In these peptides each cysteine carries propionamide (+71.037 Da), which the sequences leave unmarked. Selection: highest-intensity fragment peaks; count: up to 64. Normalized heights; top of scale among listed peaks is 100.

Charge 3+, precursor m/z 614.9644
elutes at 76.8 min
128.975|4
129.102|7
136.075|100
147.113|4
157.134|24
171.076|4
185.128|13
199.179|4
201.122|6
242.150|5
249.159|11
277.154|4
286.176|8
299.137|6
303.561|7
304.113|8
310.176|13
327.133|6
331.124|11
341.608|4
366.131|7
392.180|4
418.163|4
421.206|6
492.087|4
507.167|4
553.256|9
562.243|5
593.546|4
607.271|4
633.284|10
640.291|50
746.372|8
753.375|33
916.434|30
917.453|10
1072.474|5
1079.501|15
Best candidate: ALTSDYLYYISNEYK
Probability: 0.99
Lower-ranked matches: nothing close
Mods: none | Chemical formula: C86H123N17O28 | Calculated mass: 1841.8723 Da | Error: -0.5 ppm | Cleavages seen: 9 of 14 | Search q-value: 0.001 | Source protein: Dipeptidyl peptidase 4 (DPP4, P81425) | Protein's organism: Bos taurus
Peaks accounted for:
  136.075 Y immonium
  640.291 y5
  753.375 y6
  916.434 y7
  157.134 a2
  1079.501 y8
  185.128 b2
  310.176 y2
  331.124 internal SNE
  249.159 internal YL-CO
  633.284 b6-H2O
  553.256 y4
  304.113 internal TSD
  746.372 b7-H2O
  286.176 b3
  129.102 y1-H2O
  366.131 internal SDY
  299.137 internal YY-CO
  421.206 y3-H2O
  327.133 internal YY
  201.122 internal IS
  277.154 internal YL
  147.113 y1
  392.180 internal DYL

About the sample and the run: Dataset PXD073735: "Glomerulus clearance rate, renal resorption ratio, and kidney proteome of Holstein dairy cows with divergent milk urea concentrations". This sample is of Bos taurus origin. Experimental condition: strain: German Holstein; material: kidney cortex and medulla; medium: total mixed ration, 15% crude protein. Digestion of the proteins employed trypsin. Instrument = Q Exactive HF.